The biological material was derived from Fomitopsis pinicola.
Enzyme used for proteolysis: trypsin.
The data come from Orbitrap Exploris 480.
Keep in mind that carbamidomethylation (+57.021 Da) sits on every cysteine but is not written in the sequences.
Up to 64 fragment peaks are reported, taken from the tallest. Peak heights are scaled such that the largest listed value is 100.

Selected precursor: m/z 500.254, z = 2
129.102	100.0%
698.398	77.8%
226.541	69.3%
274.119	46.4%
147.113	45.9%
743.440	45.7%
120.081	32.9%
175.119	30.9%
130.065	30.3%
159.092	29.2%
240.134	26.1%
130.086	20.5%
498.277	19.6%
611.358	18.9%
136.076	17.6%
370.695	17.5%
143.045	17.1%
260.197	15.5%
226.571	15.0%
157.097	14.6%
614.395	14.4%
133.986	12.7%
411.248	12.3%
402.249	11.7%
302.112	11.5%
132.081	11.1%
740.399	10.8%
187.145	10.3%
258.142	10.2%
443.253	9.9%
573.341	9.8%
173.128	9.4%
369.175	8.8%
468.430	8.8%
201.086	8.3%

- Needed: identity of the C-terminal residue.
  Arginine, written R.

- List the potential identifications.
  DWSLSHVR [secure]

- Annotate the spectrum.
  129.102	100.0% ?
698.398	77.8% y6
226.541	69.3% ?
274.119	46.4% a2
147.113	45.9% ?
743.440	45.7% ?
120.081	32.9% ?
175.119	30.9% y1
130.065	30.3% ?
159.092	29.2% imm W
240.134	26.1% ?
130.086	20.5% ?
498.277	19.6% y4
611.358	18.9% y5
136.076	17.6% ?
370.695	17.5% ?
143.045	17.1% ?
260.197	15.5% ?
226.571	15.0% ?
157.097	14.6% ?
614.395	14.4% ?
133.986	12.7% ?
411.248	12.3% y3
402.249	11.7% ?
302.112	11.5% b2
132.081	11.1% ?
740.399	10.8% ?
187.145	10.3% ?
258.142	10.2% ?
443.253	9.9% ?
573.341	9.8% ?
173.128	9.4% ?
369.175	8.8% ?
468.430	8.8% ?
201.086	8.3% ?

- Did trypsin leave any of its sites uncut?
  Missed cleavages: none.

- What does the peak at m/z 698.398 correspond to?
  m/z 698.398 = y6; the last 6 residues (SLSHVR), charge 1+.

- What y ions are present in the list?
  y1, y3, y4, y5 and y6.